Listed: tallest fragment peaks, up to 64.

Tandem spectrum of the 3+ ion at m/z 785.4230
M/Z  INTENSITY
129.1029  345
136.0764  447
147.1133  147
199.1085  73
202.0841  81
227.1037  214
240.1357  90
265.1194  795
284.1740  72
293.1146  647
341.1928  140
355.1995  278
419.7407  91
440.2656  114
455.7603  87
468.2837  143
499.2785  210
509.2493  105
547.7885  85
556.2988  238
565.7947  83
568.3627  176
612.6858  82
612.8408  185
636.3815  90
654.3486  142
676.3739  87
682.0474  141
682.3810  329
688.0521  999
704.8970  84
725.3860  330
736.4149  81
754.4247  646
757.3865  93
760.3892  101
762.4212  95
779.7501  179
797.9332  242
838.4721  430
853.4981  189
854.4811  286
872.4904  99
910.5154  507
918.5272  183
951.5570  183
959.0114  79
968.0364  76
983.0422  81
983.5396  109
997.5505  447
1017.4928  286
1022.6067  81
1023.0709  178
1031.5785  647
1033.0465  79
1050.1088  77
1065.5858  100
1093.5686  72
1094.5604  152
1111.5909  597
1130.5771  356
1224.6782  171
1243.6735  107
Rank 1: YEPEKIADALLNSGVADKVGHK (very high)
Chemical formula: C104H168N28O34 | Bond coverage: 19 of 21 | From protein: CO dehydrogenase/acetyl-CoA synthase delta subunit, TIM barrel (DEACI_1303, A0A8S0VXF1) | Location: 379-400
Fragment annotation:
* 147.1133 = y1
* 284.1740 = y2
* 341.1928 = y3
* 440.2656 = y4
* 568.3627 = y5
* 754.4247 = y7
* 853.4981 = y8
* 910.5154 = y9
* 455.7603 = y9++
* 997.5505 = y10
* 499.2785 = y10++
* 1111.5909 = y11
* 556.2988 = y11++
* 1224.6782 = y12
* 612.8408 = y12++
* 704.8970 = y14++
* 762.4212 = y15++
* 797.9332 = y16++
* 854.4811 = y17++
* 918.5272 = y18++
* 983.0422 = y19++
* 1031.5785 = y20++
* 688.0521 = y20+++
* 293.1146 = b2
* 760.3892 = b6
* 1017.4928 = b9
* 509.2493 = b9++
* 1130.5771 = b10
* 565.7947 = b10++
* 1243.6735 = b11
* 129.1029 = y1-H2O
* 736.4149 = y7-H2O
* 1093.5686 = y11-H2O
* 1094.5604 = y11-NH3
* 547.7885 = y11-NH3++
* 1023.0709 = y20-NH3++
* 265.1194 = a2
* 779.7501 = precursor-NH3+++
* 199.1085 = EP-CO internal
* 202.0841 = NS internal
* 227.1037 = EP internal
* 355.1995 = PEK internal
* 468.2837 = PEKI internal
* 654.3486 = PEKIAD internal
* 136.0764 = imm(Y)
* 983.5396 = y19++ isotope

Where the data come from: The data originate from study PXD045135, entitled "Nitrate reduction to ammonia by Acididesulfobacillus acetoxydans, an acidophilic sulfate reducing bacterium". Species sampled: Acididesulfobacillus acetoxydans. Recorded for this sample: strain: DSM 29876; material: cells; medium: anoxic basal medium with glycerol and yeast extract; time: mid-exponential phase; treatment: nitrate as electron acceptor (20 mM nitrate). The enzyme used for digestion was trypsin. The instrument was Orbitrap Exploris 480, and the fragmentation method was HCD.